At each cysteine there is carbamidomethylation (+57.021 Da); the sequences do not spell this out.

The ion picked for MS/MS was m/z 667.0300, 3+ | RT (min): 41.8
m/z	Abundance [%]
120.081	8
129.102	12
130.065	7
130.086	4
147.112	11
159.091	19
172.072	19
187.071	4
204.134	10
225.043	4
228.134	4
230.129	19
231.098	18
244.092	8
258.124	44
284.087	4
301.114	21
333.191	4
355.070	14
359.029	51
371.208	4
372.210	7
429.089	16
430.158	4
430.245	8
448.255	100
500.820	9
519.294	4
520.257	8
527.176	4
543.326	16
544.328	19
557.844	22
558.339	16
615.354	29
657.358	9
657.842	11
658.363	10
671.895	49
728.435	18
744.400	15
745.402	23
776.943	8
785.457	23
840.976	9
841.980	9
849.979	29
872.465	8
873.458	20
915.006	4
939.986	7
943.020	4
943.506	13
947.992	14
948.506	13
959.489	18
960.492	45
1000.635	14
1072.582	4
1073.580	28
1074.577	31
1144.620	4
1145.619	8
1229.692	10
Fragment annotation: y1 +K at 147.11, y8 at 1000.64, y8++ at 500.82, y9++ +N at 557.84, y10 +D at 1229.69, y10++ at 615.35, y11++ +I at 671.90, y12++ +I at 728.44, y13++ +N at 785.46, y14++ +E at 849.98, y16++ +GE at 943.02, b2 +NG at 172.07, b3 +E at 301.11, b4 +E at 430.16, y1-H2O at 129.10, y1-NH3 at 130.09, y13-NH3++ at 776.94, y14-H2O++ at 840.98, b3-NH3 at 284.09, b5-NH3 at 527.18
Leading candidate: NGEENIIDNPYLRPVKK
Estimated probability: 0.90
Theoretical neutral mass: 1998.0534 Da | Matched intensity: 30% | Bond coverage: 10 of 16 | From protein: Transcription initiation factor TFIID subunit 8 (TAF8, Q7Z7C8) | Protein positions: 284-300 | Taxon: Homo sapiens

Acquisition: The sample analysed here came from Homo sapiens. The peptides result from digestion with trypsin. Frag. method: HCD.